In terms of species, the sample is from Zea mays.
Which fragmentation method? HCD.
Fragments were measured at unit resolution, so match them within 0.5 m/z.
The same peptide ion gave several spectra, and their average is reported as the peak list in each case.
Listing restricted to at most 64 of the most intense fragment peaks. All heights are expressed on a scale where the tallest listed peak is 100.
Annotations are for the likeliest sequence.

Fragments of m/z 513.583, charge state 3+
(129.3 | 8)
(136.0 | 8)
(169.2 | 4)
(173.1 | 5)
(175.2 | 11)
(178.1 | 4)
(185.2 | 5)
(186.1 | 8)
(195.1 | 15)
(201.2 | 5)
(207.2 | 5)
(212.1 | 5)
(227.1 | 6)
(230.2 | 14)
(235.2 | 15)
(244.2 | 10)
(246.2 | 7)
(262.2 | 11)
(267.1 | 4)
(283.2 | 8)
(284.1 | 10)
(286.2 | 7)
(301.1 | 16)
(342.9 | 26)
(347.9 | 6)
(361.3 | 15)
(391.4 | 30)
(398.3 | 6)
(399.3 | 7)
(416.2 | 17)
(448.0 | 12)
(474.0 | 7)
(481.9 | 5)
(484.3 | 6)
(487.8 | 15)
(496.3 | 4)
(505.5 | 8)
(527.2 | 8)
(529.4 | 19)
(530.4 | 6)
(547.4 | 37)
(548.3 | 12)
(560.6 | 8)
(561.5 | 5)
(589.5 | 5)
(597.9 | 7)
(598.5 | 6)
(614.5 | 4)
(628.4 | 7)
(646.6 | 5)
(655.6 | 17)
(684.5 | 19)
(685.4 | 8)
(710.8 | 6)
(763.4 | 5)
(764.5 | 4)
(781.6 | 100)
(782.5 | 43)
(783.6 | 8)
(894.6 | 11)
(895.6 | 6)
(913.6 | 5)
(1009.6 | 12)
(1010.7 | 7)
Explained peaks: 175.2 [y_1 +R], 262.2 [y_2 +S], 361.3 [y_3 +V], 547.4 [y_4 +W], 684.5 [y_5 +H], 342.9 [y_5(2+)], 781.6 [y_6 +P], 391.4 [y_6(2+)], 894.6 [y_7 +L], 448.0 [y_7(2+)], 1009.6 [y_8 +D], 505.5 [y_8(2+)], 597.9 [y_10(2+) +GQ], 655.6 [y_11(2+) +D], 230.2 [b_2 +TQ], 244.2 [y_2-H2O], 529.4 [y_4-H2O], 763.4 [y_6-H2O], 212.1 [b_2-H2O], 487.8 [b_9-H2O(2+)], 548.3 [y_4 13C], 685.4 [y_5 13C], 782.5 [y_6 13C], 895.6 [y_7 13C], 1010.7 [y_8 13C]
Putative peptide: TQDGQDLPHWVSR
Confidence: very strong, 99%
PTMs: none; Explained intensity: 62%; Cleavages seen: 10 of 12; Residues the ladder does not order: T1-Q2, G4-Q5